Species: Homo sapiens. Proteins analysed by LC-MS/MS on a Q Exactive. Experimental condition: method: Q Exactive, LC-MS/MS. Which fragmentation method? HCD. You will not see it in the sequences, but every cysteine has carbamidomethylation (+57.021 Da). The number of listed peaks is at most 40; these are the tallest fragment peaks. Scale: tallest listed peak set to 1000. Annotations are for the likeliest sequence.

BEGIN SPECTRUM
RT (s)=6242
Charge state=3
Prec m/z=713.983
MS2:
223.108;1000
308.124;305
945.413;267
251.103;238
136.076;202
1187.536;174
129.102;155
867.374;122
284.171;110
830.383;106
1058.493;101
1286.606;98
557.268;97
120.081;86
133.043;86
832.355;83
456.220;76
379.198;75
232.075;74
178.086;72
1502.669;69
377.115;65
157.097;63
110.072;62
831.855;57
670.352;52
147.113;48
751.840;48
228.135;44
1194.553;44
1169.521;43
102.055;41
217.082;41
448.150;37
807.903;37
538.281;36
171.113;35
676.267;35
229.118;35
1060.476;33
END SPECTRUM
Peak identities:
147.113	y1 +K
284.171	y2 +H
456.220	y4 +GD
557.268	y5 +T
670.352	y6 +L
830.383	y7 +C
945.413	y8 +D
1058.493	y9 +I
1187.536	y10 +E
1286.606	y11 +V
1502.669	y13 +SE
751.840	y13++
831.855	y14++ +C
867.374	y15++ +A
251.103	b2 +SY
308.124	b3 +G
129.102	y1-H2O
1169.521	y10-H2O
223.108	a2
157.097	internal GV
171.113	internal VA
217.082	internal SE
228.135	internal GVA
229.118	internal EV
232.075	internal AC
377.115	internal CSE
448.150	internal ACSE
102.055	immonium E
110.072	immonium H
133.043	immonium C(cam)
136.076	immonium Y
832.355	y14++ M+1
Proposed peptides:
* SYGVACSEVEIDCLTGDHK	99%
Mods: only the fixed ones
Monoisotopic mass: 2138.9249 Da
Explained intensity: 91%
Bond coverage: 15 of 18
Source protein: Xanthine dehydrogenase/oxidase (XDH, P47989)
Residues: 1155-1173
Organism: Homo sapiens
Order taken from the database: S1-Y2, S7-E8, G16-D17